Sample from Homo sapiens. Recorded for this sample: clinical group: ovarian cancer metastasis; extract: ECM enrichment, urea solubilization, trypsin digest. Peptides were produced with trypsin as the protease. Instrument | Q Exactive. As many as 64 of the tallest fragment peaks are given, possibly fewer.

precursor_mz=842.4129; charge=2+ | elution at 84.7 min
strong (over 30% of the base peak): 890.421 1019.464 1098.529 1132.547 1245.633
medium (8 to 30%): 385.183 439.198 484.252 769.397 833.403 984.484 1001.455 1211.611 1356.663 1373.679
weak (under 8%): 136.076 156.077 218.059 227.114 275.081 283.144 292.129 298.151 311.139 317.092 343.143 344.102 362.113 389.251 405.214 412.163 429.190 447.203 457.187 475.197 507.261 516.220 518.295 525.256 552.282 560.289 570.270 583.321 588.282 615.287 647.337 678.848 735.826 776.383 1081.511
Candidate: FYQLLEGGEEETLR 99%
Theoretical neutral mass: 1682.8152 Da | Precursor mass error: -2.3 ppm | Share of listed intensity explained: 69% | Cleavages seen: 10 of 13 | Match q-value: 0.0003 | Precursor neutral mass: 1682.811 Da | Stretches of unproven order: F1-Y2, T12-R14
Identified fragments:
  136.076 imm(Y)
  283.144 a2
  292.129 YQ internal
  311.139 b2
  389.251 y3
  405.214 YQL internal
  439.198 b3
  518.295 y4
  552.282 b4
  647.337 y5
  776.383 y6
  833.403 y7
  890.421 y8
  1001.455 y9-H2O
  1019.464 y9
  1132.547 y10
  1245.633 y11
  1356.663 y12-NH3